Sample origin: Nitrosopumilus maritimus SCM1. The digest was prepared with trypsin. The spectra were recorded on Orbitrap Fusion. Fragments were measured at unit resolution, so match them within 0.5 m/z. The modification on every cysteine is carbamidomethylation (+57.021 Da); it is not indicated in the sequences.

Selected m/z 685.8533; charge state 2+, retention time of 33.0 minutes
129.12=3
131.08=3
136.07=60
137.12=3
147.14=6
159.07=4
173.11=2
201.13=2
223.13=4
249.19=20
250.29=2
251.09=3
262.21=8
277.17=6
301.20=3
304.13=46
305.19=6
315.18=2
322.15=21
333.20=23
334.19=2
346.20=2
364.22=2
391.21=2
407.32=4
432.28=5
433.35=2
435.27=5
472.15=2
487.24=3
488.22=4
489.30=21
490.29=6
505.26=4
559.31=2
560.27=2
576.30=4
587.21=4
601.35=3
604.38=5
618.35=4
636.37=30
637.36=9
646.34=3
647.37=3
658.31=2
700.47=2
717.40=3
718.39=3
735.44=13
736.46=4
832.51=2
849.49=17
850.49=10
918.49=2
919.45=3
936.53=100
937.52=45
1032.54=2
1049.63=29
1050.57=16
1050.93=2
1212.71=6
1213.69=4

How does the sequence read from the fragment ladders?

Precursor: m/z 685.8533; charge: 2+; neutral mass: 1369.692 Da.

y series, reading in from the C-terminus, initial value water plus a proton (19.018):
y1 147.14: +128.12 = K/Q
y2 262.21: +115.07 = D
y3 333.20: +70.99 = A
y4 432.28: +99.08 = V
y5 489.30: +57.02 = G
y 849.49: +360.19 = an unresolved gap
y 936.53: +87.04 = S
y 1049.63: +113.10 = L/I
y 1212.71: +163.08 = Y
The last y ion falls 157.99 short of MH+, which corresponds to perhaps A + S, or G + T (order unknown)

b series (read from the N-terminus; start 1.007, a proton):
b2 159.07: +158.06 = perhaps A + S, or G + T (order unknown)
b3 322.15: +163.08 = Y
b4 435.27: +113.12 = L/I

Result: <gap 158.06>YLS<gap 360.19>GVAD(K/Q), incomplete where a mass is shown. Each L may be isoleucine.

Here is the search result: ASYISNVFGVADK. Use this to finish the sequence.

- AS: calculated 158.069, observed 158.06
- NVF: calculated 360.180, observed 360.19
Its calculated mass is 1369.688 Da, and the precursor gives 1369.692.

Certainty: 99%
Peak labels: [(129.12, "y(1)-H2O"), (131.08, "a(2)"), (136.07, "immonium Y"), (147.14, "y(1)"), (159.07, "b(2)"), (262.21, "y(2)"), (304.13, "b(3)-H2O"), (315.18, "y(3)-H2O"), (322.15, "b(3)"), (333.20, "y(3)"), (407.32, "a(4)"), (432.28, "y(4)"), (433.35, "y(4) 13C"), (435.27, "b(4)"), (489.30, "y(5)"), (490.29, "y(5) 13C"), (505.26, "b(5)-NH3"), (636.37, "y(6) or b(6)"), (735.44, "y(7) or b(7)"), (849.49, "y(8)"), (850.49, "y(8) 13C"), (918.49, "y(9)-H2O"), (919.45, "y(9)-NH3"), (936.53, "y(9)"), (937.52, "y(9) 13C"), (1032.54, "y(10)-NH3"), (1049.63, "y(10)"), (1050.57, "y(10) 13C"), (1212.71, "y(11)"), (1213.69, "y(11) 13C")]